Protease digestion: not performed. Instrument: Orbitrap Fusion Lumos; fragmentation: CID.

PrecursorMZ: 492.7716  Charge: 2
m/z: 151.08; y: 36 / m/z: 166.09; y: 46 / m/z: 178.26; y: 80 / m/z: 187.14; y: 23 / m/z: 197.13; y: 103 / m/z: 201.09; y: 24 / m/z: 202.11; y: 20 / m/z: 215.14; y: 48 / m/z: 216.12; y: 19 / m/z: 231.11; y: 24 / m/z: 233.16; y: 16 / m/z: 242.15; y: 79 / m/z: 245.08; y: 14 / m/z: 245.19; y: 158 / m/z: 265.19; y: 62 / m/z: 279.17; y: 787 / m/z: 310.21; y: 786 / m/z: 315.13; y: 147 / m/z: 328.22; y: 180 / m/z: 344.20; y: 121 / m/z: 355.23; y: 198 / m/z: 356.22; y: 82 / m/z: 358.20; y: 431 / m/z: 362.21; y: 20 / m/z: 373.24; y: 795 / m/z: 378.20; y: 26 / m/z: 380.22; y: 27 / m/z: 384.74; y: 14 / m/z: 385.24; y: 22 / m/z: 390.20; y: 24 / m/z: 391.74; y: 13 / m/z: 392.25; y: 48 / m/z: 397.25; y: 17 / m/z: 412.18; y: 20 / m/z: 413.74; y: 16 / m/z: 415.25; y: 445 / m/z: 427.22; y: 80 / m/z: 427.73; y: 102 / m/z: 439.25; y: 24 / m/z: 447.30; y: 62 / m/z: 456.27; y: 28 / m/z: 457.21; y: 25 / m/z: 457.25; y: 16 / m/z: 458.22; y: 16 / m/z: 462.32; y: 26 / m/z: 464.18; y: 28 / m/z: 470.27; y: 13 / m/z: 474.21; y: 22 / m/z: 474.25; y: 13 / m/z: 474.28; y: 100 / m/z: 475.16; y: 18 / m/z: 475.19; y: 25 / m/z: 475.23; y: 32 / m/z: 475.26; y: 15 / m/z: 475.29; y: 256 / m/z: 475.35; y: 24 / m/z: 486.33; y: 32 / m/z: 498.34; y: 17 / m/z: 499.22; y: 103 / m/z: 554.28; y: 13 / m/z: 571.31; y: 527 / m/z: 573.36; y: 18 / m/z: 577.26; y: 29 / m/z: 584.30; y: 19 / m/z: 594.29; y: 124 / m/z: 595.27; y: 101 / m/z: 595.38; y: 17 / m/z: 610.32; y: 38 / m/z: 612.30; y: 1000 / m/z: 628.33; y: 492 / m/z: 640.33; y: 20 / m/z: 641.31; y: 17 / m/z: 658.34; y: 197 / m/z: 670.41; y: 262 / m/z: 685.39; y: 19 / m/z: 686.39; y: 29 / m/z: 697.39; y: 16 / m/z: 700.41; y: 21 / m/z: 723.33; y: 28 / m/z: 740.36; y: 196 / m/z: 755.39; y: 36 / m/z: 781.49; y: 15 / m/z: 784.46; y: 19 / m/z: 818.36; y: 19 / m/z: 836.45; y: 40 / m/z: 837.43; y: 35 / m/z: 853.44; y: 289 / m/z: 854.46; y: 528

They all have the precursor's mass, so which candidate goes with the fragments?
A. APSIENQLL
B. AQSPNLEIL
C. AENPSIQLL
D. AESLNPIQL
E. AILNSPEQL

C, peptide AENPSIQLL. Matched b and y ions by option: 5 for A, 3 for B, 13 for C, 5 for D and 1 for E.

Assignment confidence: 99%
Assignments: 201.09 (b2), 245.19 (y2), 315.13 (b3), 355.23 (y3-H2O), 356.22 (y3-NH3), 373.24 (y3), 412.18 (b4), 486.33 (y4), 499.22 (b5), 573.36 (y5), 584.30 (a6), 594.29 (b6-H2O), 595.27 (b6-NH3), 612.30 (b6), 670.41 (y6), 723.33 (b7-NH3), 740.36 (b7), 784.46 (y7), 853.44 (b8)